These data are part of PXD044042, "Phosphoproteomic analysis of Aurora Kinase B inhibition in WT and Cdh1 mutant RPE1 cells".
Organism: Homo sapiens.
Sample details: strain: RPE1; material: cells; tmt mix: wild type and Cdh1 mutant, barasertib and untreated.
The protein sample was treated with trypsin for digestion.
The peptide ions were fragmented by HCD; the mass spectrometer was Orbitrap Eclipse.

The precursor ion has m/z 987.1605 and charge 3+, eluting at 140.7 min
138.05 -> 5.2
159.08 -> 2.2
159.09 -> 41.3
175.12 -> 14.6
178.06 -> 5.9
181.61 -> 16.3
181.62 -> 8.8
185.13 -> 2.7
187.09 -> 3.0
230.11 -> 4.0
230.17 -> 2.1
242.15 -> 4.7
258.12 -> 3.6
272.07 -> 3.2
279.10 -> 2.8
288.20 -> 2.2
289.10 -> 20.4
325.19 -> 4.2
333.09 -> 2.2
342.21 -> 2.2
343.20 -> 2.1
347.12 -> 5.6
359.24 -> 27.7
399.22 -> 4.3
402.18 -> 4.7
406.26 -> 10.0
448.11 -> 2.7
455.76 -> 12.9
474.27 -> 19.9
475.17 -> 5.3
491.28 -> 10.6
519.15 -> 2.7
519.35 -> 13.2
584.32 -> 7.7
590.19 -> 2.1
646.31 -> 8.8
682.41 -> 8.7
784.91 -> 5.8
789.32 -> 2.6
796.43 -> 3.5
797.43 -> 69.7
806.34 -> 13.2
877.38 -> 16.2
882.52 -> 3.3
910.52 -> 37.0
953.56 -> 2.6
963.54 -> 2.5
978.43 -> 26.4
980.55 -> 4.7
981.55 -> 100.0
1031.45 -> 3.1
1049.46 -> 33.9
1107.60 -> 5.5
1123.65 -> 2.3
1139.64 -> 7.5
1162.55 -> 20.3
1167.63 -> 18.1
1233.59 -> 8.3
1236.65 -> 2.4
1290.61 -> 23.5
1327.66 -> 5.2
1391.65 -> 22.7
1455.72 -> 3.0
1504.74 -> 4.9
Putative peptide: [TMTpro]-TIYDIAWC[Carbamidomethyl]QLTGALATAC[Carbamidomethyl]GDDAIR 99%
PTMs: a TMTpro tag on the N-terminus, carbamidomethylation on C8 and carbamidomethylation on C18
Elemental formula: C122[13C]7H204N32[15N]2O41S2
Mass error: +1.9 ppm
Backbone bonds with an ion: 22 of 23
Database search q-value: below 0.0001
Protein: Probable cytosolic iron-sulfur protein assembly protein CIAO1 (CIAO1, O76071)
Taxon: Homo sapiens
Peaks accounted for: y1 = 175.12, y2 = 288.20, y3 = 359.24, y4 = 474.27, y6 = 646.31, y7 = 806.34, y8 = 877.38, y9 = 978.43, y10 = 1049.46, y11 = 1162.55, y12 = 1233.59, y13 = 1290.61, y14 = 1391.65, y15 = 1504.74, b1 = 406.26, b2 = 519.35, b3 = 682.41, b4 = 797.43, b5 = 910.52, b6 = 981.55, b7 = 1167.63, b8 = 1327.66, b9 = 1455.72, y3-NH3 = 342.21, y7-NH3 = 789.32, y10-H2O = 1031.45, b6-H2O = 963.54, a5 = 882.52, a6 = 953.56, a7 = 1139.64, internal-TG = 159.08, internal-IA = 185.13, internal-TGA = 230.11, internal-QL = 242.15, internal-AW = 258.12, internal-YD = 279.10, internal-C[Carbamidomethyl]Q = 289.10, internal-QLT-H2O = 325.19, internal-C[Carbamidomethyl]GD = 333.09, internal-QLT = 343.20, internal-WC[Carbamidomethyl] = 347.12, internal-C[Carbamidomethyl]QL = 402.18, internal-C[Carbamidomethyl]GDD = 448.11, internal-WC[Carbamidomethyl]Q = 475.17, W immonium = 159.09